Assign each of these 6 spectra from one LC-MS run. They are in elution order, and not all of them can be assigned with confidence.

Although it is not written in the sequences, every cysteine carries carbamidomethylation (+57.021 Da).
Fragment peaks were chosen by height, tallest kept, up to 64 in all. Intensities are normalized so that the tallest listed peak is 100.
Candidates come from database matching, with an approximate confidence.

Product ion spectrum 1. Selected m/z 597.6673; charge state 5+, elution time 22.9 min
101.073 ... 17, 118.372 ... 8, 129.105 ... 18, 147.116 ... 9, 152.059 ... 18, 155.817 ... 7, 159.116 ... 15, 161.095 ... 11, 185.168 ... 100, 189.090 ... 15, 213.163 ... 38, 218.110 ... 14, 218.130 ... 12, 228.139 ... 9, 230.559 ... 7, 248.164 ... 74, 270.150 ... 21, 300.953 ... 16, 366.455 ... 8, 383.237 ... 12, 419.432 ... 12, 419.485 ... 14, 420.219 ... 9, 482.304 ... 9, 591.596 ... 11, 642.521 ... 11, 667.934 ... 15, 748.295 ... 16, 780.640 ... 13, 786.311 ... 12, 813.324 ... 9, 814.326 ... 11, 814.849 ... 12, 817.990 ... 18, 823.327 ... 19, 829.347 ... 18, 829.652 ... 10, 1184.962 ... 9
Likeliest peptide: no confident match

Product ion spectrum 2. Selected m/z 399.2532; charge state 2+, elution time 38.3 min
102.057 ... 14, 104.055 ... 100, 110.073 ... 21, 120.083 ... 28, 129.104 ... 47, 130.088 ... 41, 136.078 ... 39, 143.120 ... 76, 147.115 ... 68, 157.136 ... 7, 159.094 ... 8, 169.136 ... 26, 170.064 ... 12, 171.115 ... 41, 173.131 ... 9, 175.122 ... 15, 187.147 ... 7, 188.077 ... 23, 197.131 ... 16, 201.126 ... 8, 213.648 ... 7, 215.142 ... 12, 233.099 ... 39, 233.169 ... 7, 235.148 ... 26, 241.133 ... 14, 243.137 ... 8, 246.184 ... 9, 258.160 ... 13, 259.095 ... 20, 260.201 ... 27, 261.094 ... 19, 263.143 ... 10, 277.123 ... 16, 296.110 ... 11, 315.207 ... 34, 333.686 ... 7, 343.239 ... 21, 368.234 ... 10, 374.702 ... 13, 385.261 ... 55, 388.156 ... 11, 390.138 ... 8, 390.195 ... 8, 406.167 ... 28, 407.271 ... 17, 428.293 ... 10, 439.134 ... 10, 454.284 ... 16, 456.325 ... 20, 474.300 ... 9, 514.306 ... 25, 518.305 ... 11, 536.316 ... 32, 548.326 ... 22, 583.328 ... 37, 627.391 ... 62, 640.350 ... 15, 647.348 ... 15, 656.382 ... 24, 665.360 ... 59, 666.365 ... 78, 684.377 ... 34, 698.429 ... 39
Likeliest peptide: none found

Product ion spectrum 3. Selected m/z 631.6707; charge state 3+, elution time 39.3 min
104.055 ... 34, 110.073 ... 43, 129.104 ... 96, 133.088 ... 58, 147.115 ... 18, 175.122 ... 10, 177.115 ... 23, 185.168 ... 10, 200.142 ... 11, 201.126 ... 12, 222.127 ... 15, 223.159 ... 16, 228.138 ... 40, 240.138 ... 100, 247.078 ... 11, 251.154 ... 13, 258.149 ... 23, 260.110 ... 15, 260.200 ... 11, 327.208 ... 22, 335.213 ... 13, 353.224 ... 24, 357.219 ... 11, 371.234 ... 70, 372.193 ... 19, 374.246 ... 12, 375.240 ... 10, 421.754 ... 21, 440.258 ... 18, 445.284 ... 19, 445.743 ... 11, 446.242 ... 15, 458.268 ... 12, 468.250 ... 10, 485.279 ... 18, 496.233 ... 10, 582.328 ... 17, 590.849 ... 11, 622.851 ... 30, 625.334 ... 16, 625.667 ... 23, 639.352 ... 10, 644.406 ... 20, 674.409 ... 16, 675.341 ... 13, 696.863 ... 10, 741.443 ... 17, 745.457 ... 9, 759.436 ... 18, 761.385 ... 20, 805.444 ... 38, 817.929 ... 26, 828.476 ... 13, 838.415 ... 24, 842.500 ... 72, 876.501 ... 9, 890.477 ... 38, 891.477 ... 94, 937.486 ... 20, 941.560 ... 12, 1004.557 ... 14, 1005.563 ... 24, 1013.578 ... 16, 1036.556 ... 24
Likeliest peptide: no peptide assigned

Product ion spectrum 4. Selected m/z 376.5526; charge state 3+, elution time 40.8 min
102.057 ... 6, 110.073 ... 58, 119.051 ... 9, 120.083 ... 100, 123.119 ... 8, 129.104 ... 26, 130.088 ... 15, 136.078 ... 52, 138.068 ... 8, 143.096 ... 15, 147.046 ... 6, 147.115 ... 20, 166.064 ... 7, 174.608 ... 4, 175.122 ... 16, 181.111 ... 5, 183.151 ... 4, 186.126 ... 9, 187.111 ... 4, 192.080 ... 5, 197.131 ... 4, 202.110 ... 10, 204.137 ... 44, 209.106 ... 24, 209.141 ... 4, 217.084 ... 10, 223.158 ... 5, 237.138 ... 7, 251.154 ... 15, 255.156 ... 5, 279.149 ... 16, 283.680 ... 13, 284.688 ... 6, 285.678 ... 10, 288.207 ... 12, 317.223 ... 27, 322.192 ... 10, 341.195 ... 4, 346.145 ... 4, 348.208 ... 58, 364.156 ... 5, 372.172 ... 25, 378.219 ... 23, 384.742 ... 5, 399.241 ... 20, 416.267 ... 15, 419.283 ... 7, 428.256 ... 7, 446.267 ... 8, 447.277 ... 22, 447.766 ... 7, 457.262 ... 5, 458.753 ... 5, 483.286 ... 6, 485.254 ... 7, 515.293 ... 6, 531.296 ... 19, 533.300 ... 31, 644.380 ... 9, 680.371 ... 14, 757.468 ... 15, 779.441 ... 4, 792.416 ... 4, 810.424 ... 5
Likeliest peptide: unidentified

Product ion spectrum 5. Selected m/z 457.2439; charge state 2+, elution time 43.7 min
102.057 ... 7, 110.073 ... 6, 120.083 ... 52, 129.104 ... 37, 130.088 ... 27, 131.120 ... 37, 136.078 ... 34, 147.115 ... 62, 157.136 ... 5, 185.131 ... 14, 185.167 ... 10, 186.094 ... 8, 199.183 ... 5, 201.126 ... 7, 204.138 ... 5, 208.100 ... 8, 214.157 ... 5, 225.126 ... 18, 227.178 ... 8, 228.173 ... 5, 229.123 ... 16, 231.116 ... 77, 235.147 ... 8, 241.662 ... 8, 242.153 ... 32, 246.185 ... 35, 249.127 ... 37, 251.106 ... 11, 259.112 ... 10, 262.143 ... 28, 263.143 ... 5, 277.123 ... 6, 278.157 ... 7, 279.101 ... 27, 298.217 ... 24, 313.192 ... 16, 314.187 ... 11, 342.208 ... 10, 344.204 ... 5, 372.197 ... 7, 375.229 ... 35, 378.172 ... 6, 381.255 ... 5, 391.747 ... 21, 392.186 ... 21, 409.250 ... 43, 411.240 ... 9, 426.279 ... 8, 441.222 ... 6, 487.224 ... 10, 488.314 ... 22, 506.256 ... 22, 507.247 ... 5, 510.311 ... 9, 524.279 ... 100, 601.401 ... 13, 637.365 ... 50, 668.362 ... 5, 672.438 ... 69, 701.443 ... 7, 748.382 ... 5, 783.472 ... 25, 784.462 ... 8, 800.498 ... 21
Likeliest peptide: EFIDYVK [90%]
Fragment ions:
mz,ion
147.12,y1
246.19,y2
409.25,y3
524.28,y4
637.37,y5
277.12,b2
129.10,y1-H2O
130.09,y1-NH3
228.17,y2-H2O
507.25,y4-NH3
259.11,b2-H2O
372.20,b3-H2O
487.22,b4-H2O
102.06,a1
249.13,a2
201.13,internal-ID-CO
229.12,internal-ID
235.15,internal-YV-CO
251.11,internal-DY-CO
263.14,internal-YV
279.10,internal-DY
378.17,internal-DYV
392.19,internal-IDY
120.08,Imm-F
136.08,Imm-Y
Probable second peptide in the scan: IQAIILDK (2+, m/z 457.30): b2 242.15, y2 262.14, b3 313.19, y3 375.23, b4 426.28, y4 488.31, y5 601.40, y6 672.44, y7 800.50

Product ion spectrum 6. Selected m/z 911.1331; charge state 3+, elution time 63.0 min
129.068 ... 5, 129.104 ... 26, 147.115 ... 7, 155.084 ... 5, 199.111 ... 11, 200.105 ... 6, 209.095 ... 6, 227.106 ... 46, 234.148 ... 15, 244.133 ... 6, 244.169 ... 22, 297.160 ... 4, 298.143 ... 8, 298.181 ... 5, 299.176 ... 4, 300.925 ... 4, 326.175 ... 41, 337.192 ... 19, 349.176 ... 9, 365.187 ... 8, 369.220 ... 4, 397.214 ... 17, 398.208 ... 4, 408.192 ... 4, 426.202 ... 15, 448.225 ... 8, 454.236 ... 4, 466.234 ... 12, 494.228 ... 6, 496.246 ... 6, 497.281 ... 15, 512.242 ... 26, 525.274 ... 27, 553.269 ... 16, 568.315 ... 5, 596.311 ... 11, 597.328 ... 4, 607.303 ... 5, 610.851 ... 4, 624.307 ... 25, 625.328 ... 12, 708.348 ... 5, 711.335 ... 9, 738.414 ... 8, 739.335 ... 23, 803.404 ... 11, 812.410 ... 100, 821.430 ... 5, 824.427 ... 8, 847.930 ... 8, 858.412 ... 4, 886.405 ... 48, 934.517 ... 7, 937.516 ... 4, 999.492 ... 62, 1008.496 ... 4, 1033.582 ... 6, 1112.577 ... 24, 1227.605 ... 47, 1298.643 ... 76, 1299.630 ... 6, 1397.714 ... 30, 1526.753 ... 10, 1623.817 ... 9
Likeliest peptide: unidentified

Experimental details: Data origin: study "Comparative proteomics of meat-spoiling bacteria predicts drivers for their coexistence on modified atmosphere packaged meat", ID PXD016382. Experimental condition: material: bacterial cells; medium: meat simulation medium; time: exponential growth phase. Digestion enzyme: trypsin. Instrument: Q Exactive HF-X, HCD.